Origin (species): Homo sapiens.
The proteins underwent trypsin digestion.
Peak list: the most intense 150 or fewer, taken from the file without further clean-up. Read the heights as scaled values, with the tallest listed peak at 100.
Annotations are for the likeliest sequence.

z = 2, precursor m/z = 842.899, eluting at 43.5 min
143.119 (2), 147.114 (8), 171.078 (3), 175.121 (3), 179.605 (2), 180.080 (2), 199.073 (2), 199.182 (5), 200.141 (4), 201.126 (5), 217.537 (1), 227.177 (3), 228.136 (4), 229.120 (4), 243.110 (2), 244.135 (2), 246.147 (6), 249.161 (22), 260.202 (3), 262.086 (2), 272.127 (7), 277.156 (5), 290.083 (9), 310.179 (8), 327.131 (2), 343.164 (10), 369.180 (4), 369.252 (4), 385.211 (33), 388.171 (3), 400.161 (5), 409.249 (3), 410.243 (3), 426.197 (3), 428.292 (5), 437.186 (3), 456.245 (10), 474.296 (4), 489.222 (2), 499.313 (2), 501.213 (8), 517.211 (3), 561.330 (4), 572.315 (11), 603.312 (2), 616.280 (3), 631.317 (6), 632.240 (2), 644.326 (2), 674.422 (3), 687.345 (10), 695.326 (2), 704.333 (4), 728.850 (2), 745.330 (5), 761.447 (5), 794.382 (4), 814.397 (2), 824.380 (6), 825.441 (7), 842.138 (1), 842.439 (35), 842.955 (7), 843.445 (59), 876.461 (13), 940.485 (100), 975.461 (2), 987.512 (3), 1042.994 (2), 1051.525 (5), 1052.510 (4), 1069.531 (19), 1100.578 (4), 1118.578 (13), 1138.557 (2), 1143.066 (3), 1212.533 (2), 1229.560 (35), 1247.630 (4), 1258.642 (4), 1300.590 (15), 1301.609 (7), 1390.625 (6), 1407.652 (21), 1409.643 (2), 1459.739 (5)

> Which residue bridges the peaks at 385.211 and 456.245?
That is a gap of 71.034, so it matches alanine (A) (residue mass 71.037).

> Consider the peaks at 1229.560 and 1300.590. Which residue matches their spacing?
Observed 71.030, residue mass 71.037, matched to alanine (A).

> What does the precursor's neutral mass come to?
Subtract 1.00728 from the m/z and multiply the result by 2: 1683.783 Da.

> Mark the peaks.
147.11: y1 +K; 310.18: y2 +Y; 409.25: y3 +V; 572.32: y4 +Y; 687.35: y5 +D; 940.49: y8 +PGV; 1069.53: y9 +E; 1229.56: y10 +C(cam); 1300.59: y11 +A; 728.85: y12 2+ +K(fo); 229.12: b2 +LD; 385.21: b3 +K(fo); 456.25: b4 +A; 616.28: b5 +C(cam); 745.33: b6 +E; 1051.53: y9-H2O; 1052.51: y9-NH3; 1212.53: y10-NH3; 824.38: b7-H2O; 201.13: a2; 200.14: internal K(fo)A-CO; 228.14: internal K(fo)A; 262.09: internal C(cam)E-CO; 272.13: internal DK(fo); 290.08: internal C(cam)E; 343.16: internal DK(fo)A; 369.18: internal PGVD; 388.17: internal K(fo)AC(cam); 517.21: internal K(fo)AC(cam)E; 631.32: internal PGVDYV

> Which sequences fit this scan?
LDK(fo)AC(cam)EPGVDYVYK
Confidence in the match: probable
Other candidates: none found

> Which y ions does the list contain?
y1, y2, y3, y4, y5, y8, y9, y10, y11 and y12.

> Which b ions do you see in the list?
b2, b3, b4, b5 and b6.

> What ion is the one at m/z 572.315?
The peak at m/z 572.315 comes from y4, that is, the last 4 residues (YVYK), charge 1+.

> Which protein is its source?
Complement C3 (C3, P01024), residues 1533 to 1546 (shared; other genes: 1).